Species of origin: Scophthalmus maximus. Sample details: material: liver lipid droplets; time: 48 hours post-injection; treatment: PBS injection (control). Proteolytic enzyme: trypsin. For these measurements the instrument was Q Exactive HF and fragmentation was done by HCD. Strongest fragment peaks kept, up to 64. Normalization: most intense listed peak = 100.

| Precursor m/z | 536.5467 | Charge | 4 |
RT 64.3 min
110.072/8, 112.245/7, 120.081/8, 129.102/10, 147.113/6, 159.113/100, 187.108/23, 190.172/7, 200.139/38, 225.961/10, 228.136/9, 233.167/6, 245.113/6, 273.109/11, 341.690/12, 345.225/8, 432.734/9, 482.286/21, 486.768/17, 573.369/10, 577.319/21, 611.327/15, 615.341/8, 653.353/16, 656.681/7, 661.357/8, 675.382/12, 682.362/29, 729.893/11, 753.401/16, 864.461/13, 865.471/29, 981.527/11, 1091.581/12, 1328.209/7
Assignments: a2+ = 159.113 | int NI-CO = 200.139 | y6+ = 682.362 | y16++ = 865.471 | b2+ = 187.108 | y4+ = 482.286 | y16+++ = 577.319 | y7+ = 753.401 | y5+ = 611.327 | y6++ = 341.690 | y9+ = 981.527 | y13++ = 729.893 | int NI = 228.136 | y12++ = 661.357 | y3+ = 345.225 | Imm-H = 110.072
First choice: SVNITGLHNILDIAAEHGLR, probability 0.99
Cleavages seen: 10 of 19
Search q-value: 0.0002
Precursor neutral mass: 2142.158 Da